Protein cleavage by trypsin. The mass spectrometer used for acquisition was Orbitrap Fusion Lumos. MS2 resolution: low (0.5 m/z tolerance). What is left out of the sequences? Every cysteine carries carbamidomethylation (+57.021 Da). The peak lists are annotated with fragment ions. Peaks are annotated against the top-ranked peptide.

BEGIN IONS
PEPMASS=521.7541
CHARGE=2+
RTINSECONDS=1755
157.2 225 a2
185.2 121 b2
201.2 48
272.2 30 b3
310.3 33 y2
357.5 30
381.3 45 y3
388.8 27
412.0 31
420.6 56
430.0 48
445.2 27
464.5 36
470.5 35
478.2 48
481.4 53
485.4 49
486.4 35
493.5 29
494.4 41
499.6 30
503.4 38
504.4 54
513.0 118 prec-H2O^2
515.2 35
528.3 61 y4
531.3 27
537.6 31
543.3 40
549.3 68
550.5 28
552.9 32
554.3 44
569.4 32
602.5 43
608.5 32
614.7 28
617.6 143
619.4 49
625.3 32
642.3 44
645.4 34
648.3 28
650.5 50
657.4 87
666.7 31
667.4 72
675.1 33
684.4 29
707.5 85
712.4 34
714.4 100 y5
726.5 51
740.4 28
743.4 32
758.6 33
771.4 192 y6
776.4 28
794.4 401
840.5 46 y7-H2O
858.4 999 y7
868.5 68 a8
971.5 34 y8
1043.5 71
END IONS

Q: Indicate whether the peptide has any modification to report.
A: Yes. On the peptide: oxidation on M6.

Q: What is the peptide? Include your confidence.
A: ALSGWM[Oxidation]AYK (very strong, 99%)

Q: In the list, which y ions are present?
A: y2, y3, y4, y5, y6, y7 and y8.

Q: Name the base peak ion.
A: The peak at m/z 858.4 belongs to y7, i.e. the last 7 residues (SGWMAYK), charge 1+.

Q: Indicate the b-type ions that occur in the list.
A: b2 and b3.

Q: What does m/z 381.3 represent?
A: The signal at m/z 381.3 corresponds to y3, namely the last 3 residues (AYK), charge 1+.